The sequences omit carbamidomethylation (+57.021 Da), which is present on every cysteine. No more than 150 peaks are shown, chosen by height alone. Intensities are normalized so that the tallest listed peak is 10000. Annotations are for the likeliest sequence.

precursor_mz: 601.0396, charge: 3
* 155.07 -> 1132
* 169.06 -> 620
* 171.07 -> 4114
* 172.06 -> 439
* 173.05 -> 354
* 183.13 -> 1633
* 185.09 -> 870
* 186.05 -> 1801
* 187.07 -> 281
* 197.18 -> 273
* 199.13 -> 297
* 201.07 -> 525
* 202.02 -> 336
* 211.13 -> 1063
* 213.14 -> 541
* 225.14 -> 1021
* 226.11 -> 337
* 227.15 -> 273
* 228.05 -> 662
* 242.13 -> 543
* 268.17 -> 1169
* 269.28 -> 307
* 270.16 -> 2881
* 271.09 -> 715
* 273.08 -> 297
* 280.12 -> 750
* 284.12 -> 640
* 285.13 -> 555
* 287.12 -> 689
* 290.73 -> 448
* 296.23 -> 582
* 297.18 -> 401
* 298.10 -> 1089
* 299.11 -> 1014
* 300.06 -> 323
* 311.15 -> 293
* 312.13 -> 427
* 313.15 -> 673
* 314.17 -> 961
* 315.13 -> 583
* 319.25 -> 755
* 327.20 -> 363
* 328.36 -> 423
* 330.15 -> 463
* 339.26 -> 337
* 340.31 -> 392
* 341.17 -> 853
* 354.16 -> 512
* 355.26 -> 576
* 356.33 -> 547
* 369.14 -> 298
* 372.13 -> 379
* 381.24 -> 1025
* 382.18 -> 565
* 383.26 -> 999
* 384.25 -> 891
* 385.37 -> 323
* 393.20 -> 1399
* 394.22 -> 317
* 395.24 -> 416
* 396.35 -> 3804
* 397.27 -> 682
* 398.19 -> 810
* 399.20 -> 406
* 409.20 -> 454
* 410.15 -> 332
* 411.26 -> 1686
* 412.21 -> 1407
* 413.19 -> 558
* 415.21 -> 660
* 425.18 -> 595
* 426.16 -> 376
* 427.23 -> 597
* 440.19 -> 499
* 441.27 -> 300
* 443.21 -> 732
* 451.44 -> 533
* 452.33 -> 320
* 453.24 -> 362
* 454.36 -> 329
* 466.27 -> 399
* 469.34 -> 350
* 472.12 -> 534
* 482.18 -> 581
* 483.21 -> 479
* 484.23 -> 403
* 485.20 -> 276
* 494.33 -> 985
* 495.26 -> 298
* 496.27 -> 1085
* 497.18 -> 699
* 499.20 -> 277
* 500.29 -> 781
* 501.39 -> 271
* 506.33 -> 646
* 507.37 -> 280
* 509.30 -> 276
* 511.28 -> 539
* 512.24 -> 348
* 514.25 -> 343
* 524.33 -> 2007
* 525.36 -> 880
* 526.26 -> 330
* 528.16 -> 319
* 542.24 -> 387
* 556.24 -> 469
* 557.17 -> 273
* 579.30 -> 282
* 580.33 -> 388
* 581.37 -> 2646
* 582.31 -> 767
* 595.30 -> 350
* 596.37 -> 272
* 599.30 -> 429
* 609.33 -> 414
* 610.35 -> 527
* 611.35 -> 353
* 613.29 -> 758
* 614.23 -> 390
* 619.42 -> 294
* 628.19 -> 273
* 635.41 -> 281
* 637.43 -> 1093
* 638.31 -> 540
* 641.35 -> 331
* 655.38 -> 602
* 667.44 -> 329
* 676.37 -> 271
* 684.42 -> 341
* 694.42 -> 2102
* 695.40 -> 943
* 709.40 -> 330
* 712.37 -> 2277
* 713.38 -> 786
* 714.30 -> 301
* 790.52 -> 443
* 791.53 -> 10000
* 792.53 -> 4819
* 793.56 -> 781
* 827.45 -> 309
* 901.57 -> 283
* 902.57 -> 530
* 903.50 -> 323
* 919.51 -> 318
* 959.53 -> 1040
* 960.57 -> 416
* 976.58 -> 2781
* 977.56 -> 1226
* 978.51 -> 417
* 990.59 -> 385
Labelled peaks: y1 at 155.07, b2 at 171.07, y2 at 268.17, b3 at 270.16, y3 at 381.24, b4 at 383.26, y7^2+ at 396.35, y4 at 494.33, y4 M+1 at 495.26, b6 at 511.28, y5 at 581.37, y5 M+1 at 582.31, b8 at 655.38, y6 at 694.42, y6 M+1 at 695.40, b9 at 712.37, b9 M+1 at 713.38, y7 at 791.53, y7 M+1 at 792.53, y9-17 at 959.53, y9-17 M+1 at 960.57, y9 at 976.58, y9 M+1 at 977.56
Match: VAVLGASGGIGQPLSLLLK[Label:13C(6)15N(2)] - near certain, 99%
Theoretical neutral mass: 1800.0964 Da; Precursor mass error: +0.3 ppm; Intensity explained: 41%; From protein: Malate dehydrogenase, mitochondrial (MDH2, P40926); Position in protein: 27-45; Taxon: Homo sapiens; Precursor neutral mass: 1800.097 Da; Residues the ladder does not order: V1-A2, G5-A6, S7-G8, G11-Q12

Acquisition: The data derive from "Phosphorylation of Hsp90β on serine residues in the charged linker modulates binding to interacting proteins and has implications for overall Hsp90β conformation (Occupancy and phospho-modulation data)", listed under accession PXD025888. The material is from Homo sapiens. Spectra from Orbitrap Fusion. Low-resolution MS/MS; allow 0.5 m/z on fragment masses.